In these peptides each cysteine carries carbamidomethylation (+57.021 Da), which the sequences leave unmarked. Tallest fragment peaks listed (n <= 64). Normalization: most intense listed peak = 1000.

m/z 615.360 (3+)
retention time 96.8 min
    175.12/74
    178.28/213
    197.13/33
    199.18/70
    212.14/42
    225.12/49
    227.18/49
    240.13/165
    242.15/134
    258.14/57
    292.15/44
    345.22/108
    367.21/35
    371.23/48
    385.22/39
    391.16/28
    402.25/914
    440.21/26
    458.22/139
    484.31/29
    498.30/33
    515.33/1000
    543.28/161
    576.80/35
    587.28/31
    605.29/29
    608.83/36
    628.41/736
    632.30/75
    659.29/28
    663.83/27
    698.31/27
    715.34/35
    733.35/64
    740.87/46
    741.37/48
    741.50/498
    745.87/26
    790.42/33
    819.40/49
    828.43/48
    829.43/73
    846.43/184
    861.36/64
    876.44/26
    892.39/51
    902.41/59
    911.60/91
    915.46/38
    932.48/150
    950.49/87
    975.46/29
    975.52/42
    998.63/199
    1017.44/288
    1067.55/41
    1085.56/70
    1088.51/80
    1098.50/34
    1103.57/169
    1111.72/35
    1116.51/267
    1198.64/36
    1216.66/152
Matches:
1. LQFNETLSK[Acetyl]LILGGLR	90%
Modifications: acetylation on K9
Theoretical neutral mass: 1843.0567 Da
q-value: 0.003
Measured neutral mass: 1843.058 Da
Residues whose order the peaks leave open: L1-Q2, F3-E5, G14-L15
Explained peaks: 515.33 = y5+, 402.25 = y4+, 628.41 = y6+, 741.50 = y7+, 998.63 = y9+, 846.43 = b7+, 1103.57 = b9+, 240.13 = int SK[Acetyl]-H2O, 543.28 = b9-H2O++, 1216.66 = b10+, 458.22 = int NETL, 242.15 = b2+, 345.22 = y3+, 911.60 = y8+, 632.30 = b5+, 175.12 = y1+, 199.18 = int LI-CO, 1085.56 = b9-H2O+, 733.35 = b6+, 258.14 = int SK[Acetyl], 225.12 = b2-NH3+, 227.18 = int LI, 828.43 = b7-H2O+, 371.23 = int LSK[Acetyl], 385.22 = y4-NH3+, 915.46 = b8-H2O+, 608.83 = b10++, 1198.64 = b10-H2O+, 1111.72 = y10+, 715.34 = b6-H2O+, 498.30 = y5-NH3+, 484.31 = int LSK[Acetyl]L, 391.16 = int FNE

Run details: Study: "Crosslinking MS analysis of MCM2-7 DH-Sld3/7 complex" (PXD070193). The sample is from Saccharomyces cerevisiae. Recorded for this sample: run type: fraction series; material: purified MCM2-7 double hexamer-Sld3/Sld7 protein complex; treatment: BS3 crosslinking; dose: 5 mM BS3; extract: tryptic peptides, size exclusion enriched crosslinked peptides; fraction: SEC fraction 8. Proteolysis: trypsin. Spectra from Orbitrap Fusion Lumos.